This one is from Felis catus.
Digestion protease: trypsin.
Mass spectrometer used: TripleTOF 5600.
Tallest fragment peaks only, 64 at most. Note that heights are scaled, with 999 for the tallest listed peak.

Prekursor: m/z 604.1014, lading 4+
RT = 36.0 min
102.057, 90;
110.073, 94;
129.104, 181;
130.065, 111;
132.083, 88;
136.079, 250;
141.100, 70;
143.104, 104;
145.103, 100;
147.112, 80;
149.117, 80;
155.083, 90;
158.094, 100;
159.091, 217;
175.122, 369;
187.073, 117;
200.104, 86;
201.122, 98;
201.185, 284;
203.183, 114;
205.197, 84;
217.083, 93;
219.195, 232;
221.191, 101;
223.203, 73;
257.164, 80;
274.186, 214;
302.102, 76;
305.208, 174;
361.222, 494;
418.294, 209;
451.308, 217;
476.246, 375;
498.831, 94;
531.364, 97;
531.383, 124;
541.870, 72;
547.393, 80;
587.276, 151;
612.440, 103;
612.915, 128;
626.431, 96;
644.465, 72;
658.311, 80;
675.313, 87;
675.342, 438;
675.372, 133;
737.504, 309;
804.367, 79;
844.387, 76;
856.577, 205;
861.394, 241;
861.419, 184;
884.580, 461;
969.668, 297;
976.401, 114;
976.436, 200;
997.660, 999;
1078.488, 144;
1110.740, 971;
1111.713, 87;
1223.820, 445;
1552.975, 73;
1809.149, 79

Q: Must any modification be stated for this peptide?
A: Yes. To be listed: an iTRAQ 8-plex tag on the N-terminus and an iTRAQ 8-plex tag on K1.

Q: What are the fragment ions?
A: 158.09 = y1-NH3, 175.12 = y1, 200.10 = int(AQ), 217.08 = int(TD), 257.16 = y2-NH3, 274.19 = y2, 361.22 = y3, 476.25 = y4, 587.28 = y5-NH3, 658.31 = y6-NH3, 675.34 = y6, 737.50 = b1, 844.39 = y8-NH3, 856.58 = a2, 861.39 = y8, 884.58 = b2, 969.67 = a3, 976.44 = y9, 997.66 = b3, 1110.74 = b4, 1223.82 = b5, 1552.98 = b8

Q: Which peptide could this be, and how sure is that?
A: (+304.21)-K(+304.21)FLILITDGEAQDSVR
Assignment confidence: high, 99%

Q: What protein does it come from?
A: VWFA domain-containing protein (COL6A6, A0ABI7ZNB0), residues 726 to 741.

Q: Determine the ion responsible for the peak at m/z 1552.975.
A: It is b8 at m/z 1552.975: the first 8 residues (KFLILITD), charge 1+.

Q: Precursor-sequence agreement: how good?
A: Calculated m/z: 604.1032; error: -3.0 ppm.

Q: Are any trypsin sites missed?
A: Yes, 1: after K1.